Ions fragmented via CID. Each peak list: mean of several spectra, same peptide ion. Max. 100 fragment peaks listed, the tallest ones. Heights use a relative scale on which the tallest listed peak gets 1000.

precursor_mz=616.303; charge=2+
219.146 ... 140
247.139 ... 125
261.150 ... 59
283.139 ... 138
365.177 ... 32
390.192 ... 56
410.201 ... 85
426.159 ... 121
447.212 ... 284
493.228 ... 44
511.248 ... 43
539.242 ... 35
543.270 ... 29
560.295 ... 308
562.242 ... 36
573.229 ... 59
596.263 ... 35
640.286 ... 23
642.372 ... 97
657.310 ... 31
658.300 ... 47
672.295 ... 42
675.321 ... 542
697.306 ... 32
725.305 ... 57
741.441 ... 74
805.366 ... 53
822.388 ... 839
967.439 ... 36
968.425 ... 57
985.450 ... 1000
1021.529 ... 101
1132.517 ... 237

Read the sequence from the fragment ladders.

The neutral mass of the precursor (m/z 616.303, 2+) is 1230.591 Da.

y ladder (C-terminus first), start = water + proton (19.018):
y2 261.150: +242.132 = a gap that fits E + L/I, or K + N (order open)
y3 390.192: +129.042 = E
y4 447.212: +57.020 = G
y5 560.295: +113.083 = L/I
y6 675.321: +115.026 = D
y7 822.388: +147.067 = F
y8 985.450: +163.062 = Y
y9 1132.517: +147.067 = F
Subtract the last y ion from the whole peptide (MH+): 99.08 = V

Here is the b series, read from the N-terminus and starting from a proton (1.007):
b2 247.139: +246.132 = a gap that fits F + V (order open)
b3 410.201: +163.062 = Y
b5 672.295: +262.094 = a gap that fits D + F, or M + M (order open)

These steps get as far as VFYFDLGE{242.132}, leaving the gaps open. Each L may be isoleucine.

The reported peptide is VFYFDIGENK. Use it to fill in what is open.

242.132 Da is NK, whose residues add up to 242.138.
Its calculated mass is 1230.592 Da, and the precursor gives 1230.591.

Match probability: 0.99
Ion assignments: a2 (219.146); b2 (247.139); y2 (261.150); y3 (390.192); b3 (410.201); internal-YFD (426.159); y4 (447.212); y8^2 (493.228); internal-YFDI (539.242); y5-17 (543.270); y5 (560.295); internal-FYFD (573.229); y6-18 (657.310); y6-17 (658.300); b5 (672.295); y6 (675.321); y7-17 (805.366); y7 (822.388); y8-18 (967.439); y8-17 (968.425); y8 (985.450); y9 (1132.517)